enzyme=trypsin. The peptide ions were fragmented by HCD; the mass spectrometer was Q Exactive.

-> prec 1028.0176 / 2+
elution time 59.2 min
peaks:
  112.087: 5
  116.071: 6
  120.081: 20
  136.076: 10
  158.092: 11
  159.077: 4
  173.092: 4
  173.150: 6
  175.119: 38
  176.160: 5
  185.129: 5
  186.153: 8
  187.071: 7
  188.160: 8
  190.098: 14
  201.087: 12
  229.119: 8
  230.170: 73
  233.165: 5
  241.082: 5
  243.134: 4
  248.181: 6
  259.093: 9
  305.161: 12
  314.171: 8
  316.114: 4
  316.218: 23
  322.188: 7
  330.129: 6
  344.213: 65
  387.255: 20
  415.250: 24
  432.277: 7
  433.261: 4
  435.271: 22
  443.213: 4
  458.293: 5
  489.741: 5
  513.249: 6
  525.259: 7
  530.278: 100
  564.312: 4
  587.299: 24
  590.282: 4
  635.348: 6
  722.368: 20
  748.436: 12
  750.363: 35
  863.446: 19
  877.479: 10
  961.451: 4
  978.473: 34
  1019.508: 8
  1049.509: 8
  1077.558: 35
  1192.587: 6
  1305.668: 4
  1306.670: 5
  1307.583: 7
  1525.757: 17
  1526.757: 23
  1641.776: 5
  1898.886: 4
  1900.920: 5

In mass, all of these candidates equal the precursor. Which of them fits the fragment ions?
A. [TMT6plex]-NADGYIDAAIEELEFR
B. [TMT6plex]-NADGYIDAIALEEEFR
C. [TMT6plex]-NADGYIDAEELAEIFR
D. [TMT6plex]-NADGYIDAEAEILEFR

Answer C: [TMT6plex]-NADGYIDAEELAEIFR.

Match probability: 99%
Labelled peaks: 112.09 R-17 immonium, 120.08 F immonium, 136.08 Y immonium, 158.09 y1-17, 159.08 internal-AD-28, 173.09 internal-AE-28, 175.12 y1, 185.13 internal-LA, 187.07 internal-AD, 201.09 internal-AE, 229.12 internal-ID, 230.17 intact tag, 241.08 internal-EE-18, 243.13 internal-EL, 259.09 internal-EE, 305.16 y2-17, 314.17 internal-ELA, 316.11 internal-DAE, 316.22 a1, 322.19 y2, 330.13 internal-AEE, 344.21 b1, 387.26 a2, 415.25 b2, 435.27 y3, 443.21 internal-AEEL, 513.25 b3-17, 530.28 b3, 564.31 y4, 587.30 b4, 635.35 y5, 722.37 a5, 748.44 y6, 750.36 b5, 863.45 b6, 877.48 y7, 961.45 b7-17, 978.47 b7, 1019.51 precursor-17^2, 1049.51 b8, 1077.56 y9, 1192.59 y10, 1305.67 y11, 1306.67 y11 13C, 1525.76 y13, 1526.76 y13 13C